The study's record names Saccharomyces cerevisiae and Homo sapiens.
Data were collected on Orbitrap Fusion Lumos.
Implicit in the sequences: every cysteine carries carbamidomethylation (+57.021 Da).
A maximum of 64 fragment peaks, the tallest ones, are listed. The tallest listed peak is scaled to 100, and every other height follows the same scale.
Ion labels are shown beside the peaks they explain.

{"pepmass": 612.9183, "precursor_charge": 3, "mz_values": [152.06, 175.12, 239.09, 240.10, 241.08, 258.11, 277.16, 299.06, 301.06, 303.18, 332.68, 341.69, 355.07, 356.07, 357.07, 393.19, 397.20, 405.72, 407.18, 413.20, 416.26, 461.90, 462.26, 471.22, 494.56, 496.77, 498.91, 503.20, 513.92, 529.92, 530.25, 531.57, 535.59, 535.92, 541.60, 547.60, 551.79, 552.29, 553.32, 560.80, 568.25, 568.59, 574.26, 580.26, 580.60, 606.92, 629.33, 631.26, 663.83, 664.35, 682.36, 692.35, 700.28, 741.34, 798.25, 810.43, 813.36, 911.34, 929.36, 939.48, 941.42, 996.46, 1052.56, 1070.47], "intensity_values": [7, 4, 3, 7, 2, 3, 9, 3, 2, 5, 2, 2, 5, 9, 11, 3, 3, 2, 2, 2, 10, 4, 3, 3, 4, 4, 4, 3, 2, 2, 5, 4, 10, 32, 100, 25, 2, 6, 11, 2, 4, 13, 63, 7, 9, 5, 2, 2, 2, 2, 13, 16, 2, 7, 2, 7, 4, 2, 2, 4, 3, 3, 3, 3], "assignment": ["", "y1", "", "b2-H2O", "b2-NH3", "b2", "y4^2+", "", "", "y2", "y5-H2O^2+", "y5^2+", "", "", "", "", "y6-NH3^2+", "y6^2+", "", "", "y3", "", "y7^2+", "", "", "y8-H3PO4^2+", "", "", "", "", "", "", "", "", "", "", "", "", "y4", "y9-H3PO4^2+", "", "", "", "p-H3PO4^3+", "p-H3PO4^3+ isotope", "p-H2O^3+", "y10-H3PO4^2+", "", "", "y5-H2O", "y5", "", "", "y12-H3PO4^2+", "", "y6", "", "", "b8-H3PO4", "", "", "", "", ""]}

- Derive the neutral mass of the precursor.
  Take the m/z, subtract 1.00728, multiply what remains by 3, and you get 1835.733 Da.

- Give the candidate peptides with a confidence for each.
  {"EQGS(ph)HQS(ph)LQEHLQR": "secure"}

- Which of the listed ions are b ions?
  b2.

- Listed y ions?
  y1, y2, y3, y4, y5, y6 and y7.

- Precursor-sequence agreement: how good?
  The computed m/z is 612.9190; the error is therefore -1.2 ppm.